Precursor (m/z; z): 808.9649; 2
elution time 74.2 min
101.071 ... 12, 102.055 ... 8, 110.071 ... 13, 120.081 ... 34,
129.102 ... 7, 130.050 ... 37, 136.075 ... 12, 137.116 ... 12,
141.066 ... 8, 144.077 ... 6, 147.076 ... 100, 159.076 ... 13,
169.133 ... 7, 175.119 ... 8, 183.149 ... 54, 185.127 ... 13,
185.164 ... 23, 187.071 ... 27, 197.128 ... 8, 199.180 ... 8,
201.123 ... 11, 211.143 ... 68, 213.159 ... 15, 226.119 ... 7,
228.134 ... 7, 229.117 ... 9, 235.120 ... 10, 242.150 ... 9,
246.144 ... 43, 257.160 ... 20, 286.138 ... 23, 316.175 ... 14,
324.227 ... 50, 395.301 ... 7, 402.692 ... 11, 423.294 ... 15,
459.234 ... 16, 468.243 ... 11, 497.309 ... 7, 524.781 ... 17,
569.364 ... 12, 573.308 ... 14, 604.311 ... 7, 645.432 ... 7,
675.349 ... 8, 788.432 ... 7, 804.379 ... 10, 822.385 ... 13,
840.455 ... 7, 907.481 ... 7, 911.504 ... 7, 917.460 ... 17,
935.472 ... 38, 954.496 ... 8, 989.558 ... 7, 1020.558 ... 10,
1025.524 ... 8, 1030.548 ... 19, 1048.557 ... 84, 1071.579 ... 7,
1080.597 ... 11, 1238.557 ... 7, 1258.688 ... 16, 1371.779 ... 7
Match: HPVLC(cam)QSLLPILVQ - 99%
Monoisotopic mass: 1615.9120 Da | Precursor error: +2.0 ppm | Explained intensity: 71% | Protein: Myb-binding protein 1A (MYBBP1A, Q9BQG0) | Organism: Homo sapiens | Measured neutral mass: 1615.915 Da | Specificity: one end was not made by the enzyme | Order not shown by the fragments: H1-P2, V3-S7
Peak annotations:
101.07 → immonium Q
110.07 → immonium H
130.05 → y1-NH3+
147.08 → y1+
169.13 → PV-CO internal
183.15 → LP-CO internal
185.16 → VL-CO internal
197.13 → PV internal
201.12 → SL internal
211.14 → LP internal
213.16 → VL internal
228.13 → y2-H2O+
229.12 → y2-NH3+
235.12 → b2+
246.14 → y2+
316.18 → b3-H2O+
324.23 → LLP internal
402.69 → b7-H2O++
423.29 → PILV internal
459.23 → b8-H2O++
468.24 → b8++
524.78 → b9++
569.36 → y5+
573.31 → b10++
804.38 → b7-H2O+
822.39 → b7+
907.48 → a8+
917.46 → b8-H2O+
935.47 → b8+
1020.56 → a9+
1030.55 → b9-H2O+
1048.56 → b9+
1258.69 → b11+
1371.78 → b12+

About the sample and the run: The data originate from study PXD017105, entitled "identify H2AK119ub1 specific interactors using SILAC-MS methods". Taxonomy: Homo sapiens. Conditions of this sample: strain: HEK293T; material: nuclear extract pull-down; extract: mononucleosome pull-down, in-gel digest; bait: H2AK119ub1 mononucleosome and unmodified H2A mononucleosome mixed. The digesting enzyme was trypsin. Peptides were fragmented with HCD and the spectra were recorded on Q Exactive.